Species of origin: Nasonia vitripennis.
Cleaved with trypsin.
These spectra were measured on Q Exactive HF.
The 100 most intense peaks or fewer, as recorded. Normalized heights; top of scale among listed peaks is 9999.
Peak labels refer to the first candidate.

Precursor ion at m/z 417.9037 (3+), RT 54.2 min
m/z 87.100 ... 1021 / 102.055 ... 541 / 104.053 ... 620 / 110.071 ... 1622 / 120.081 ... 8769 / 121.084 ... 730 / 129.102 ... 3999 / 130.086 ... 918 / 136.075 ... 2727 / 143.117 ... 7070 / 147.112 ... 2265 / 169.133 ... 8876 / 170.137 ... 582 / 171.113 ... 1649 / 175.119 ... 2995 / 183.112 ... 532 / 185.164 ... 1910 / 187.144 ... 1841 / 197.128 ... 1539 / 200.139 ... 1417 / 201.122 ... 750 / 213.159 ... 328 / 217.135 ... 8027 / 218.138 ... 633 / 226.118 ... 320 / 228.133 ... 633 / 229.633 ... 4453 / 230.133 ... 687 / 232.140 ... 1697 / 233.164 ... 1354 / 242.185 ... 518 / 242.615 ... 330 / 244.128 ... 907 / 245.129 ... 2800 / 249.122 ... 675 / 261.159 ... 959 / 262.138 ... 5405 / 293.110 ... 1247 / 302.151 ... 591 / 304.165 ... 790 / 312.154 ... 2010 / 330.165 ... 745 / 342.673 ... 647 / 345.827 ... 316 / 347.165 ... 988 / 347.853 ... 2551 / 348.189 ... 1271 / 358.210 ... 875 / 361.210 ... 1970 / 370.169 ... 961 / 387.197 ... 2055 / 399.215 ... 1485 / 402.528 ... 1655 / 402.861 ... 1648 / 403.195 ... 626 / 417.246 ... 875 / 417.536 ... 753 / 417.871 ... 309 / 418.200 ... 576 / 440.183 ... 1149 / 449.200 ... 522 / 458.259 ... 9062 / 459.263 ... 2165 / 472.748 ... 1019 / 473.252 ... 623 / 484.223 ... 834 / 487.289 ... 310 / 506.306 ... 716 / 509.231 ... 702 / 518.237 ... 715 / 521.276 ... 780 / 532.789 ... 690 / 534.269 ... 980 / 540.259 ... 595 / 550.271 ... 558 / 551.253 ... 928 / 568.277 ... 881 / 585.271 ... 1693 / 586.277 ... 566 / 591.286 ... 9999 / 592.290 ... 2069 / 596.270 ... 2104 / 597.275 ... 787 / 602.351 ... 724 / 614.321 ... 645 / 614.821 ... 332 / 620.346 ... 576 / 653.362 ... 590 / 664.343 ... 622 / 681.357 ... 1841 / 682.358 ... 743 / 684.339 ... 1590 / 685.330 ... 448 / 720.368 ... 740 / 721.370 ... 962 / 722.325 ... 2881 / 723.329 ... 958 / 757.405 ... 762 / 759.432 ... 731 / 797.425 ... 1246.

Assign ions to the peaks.
102.055 [E immonium]; 120.081 [F immonium]; 121.084 [F immonium M+1]; 129.102 [y1-18]; 130.086 [y1-17]; 136.075 [Y immonium]; 147.112 [y1]; 229.633 [y4(2+)]; 230.133 [y4(2+) M+1]; 242.185 [b2]; 244.128 [y2-18]; 262.138 [y2]; 312.154 [internal PVD]; 358.210 [internal FLP]; 361.210 [y3]; 440.183 [internal YEF]; 458.259 [y4]; 459.263 [y4 M+1]; 568.277 [internal KYEF]; 653.362 [a5]; 681.357 [b5]; 682.358 [b5 M+1]

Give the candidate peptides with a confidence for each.
IKYEFLPVDK, almost certain, 99%

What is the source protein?
CUB domain-containing protein (100123346, A0A7M7G9Y2), residues 176 to 185.

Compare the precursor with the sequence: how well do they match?
Against the calculated m/z of 417.9043, the error is -1.4 ppm.

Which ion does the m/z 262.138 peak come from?
m/z 262.138 corresponds to y2, i.e. the last 2 residues (DK), charge 1+.

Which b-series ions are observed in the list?
b2 and b5.